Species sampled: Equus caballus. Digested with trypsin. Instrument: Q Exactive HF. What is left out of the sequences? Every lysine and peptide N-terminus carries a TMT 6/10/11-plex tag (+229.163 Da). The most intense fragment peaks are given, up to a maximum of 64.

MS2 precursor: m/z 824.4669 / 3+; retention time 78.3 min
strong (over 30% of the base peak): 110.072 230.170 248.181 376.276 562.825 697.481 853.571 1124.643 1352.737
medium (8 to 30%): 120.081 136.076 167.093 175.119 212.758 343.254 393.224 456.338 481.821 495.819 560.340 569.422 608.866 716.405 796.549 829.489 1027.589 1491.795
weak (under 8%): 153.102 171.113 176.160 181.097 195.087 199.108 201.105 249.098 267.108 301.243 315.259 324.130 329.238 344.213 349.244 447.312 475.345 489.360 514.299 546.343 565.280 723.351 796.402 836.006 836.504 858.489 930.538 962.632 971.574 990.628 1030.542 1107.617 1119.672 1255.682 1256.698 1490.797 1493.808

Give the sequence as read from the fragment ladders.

Precursor at m/z 824.4669 and 3+, hence neutral mass 2470.379 Da.

y fragments, read from the C-terminus, starting with one water and one proton (19.018):
y1 175.119: +156.101 = R
y ion 716.405: +541.286 = a gap of unknown composition
y ion 829.489: +113.084 = L/I
y ion 930.538: +101.049 = T
y ion 1027.589: +97.051 = P
y ion 1124.643: +97.054 = P
y ion 1255.682: +131.039 = M
y ion 1352.737: +97.055 = P
From the final y ion to the full peptide (MH+): 1118.65 = a gap of unknown composition

The b ladder begins at 1.007 (a proton) and is read from the N-terminus:
b1 343.254: +342.247 = L/I with the terminal +229.16
b2 456.338: +113.084 = L/I
b3 569.422: +113.084 = L/I
b4 697.481: +128.059 = Q
b5 796.549: +99.068 = V
b6 853.571: +57.022 = G
b7 990.628: +137.057 = H
b8 1119.672: +129.044 = E

Together the steps give LLLQVGHEPMPPTL[541.286 Da]R, with each open stretch written as its mass. L is written for L/I.

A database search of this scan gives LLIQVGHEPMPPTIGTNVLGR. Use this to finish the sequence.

The gap of 541.286 is GTNVLG, calculated 541.286.
The whole peptide comes to 2470.393 Da, against 2470.379 measured.

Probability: 99%
Peak annotations: 175.12 y1 | 716.41 y7 | 829.49 y8 | 930.54 y9 | 1027.59 y10 | 514.30 y10^2+ | 1124.64 y11 | 562.83 y11^2+ | 1255.68 y12 | 1352.74 y13 | 343.25 b1 | 456.34 b2 | 569.42 b3 | 697.48 b4 | 796.55 b5 | 853.57 b6 | 990.63 b7 | 495.82 b7^2+ | 1119.67 b8 | 560.34 b8^2+ | 608.87 b9^2+ | 1107.62 y11-NH3 | 315.26 a1 | 962.63 a7 | 167.09 GH-CO internal | 171.11 IG internal | 181.10 PT-H2O internal | 195.09 GH internal | 199.11 PT internal | 249.10 HE-H2O internal | 267.11 HE internal | 324.13 GHE internal | 110.07 H immonium | 230.17 tag ion
Another precursor seems to contribute: NQSSLVLIGDAFR, 2+, precursor 824.96. Ions: 393.22 y3 | 565.28 y5 | 858.49 b6 | 971.57 b7 | 1256.70 b10